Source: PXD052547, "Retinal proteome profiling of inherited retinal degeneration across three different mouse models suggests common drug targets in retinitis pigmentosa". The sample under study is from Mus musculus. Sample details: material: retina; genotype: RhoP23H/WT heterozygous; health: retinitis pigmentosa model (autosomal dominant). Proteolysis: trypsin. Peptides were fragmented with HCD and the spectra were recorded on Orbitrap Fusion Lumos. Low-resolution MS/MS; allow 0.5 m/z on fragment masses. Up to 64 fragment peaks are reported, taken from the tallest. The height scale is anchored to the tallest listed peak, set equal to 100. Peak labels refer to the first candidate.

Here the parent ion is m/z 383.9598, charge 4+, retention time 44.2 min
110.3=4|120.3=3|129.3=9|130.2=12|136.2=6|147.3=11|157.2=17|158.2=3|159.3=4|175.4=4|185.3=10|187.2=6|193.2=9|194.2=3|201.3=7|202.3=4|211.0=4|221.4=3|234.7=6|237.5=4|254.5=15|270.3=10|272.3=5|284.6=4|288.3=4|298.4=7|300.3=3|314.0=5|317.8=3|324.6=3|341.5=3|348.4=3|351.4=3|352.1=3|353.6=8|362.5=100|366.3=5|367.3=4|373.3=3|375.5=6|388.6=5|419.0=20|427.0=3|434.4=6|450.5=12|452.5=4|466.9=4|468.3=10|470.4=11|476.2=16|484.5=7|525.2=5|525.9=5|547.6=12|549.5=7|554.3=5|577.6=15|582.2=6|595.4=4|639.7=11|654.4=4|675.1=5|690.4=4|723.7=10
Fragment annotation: imm. H (110.3), y1 (175.4), b2 (201.3), b6²⁺ (270.3), b3 (272.3), b8²⁺ (362.5), b5 (468.3), y5-H2O (577.6)
Top hit: AEAVPASPASGLGLHR, 0.50; ALADLVHSHIQSNK, 0.20
The evidence is split between these peptides.
Precursor neutral mass: 1531.810 Da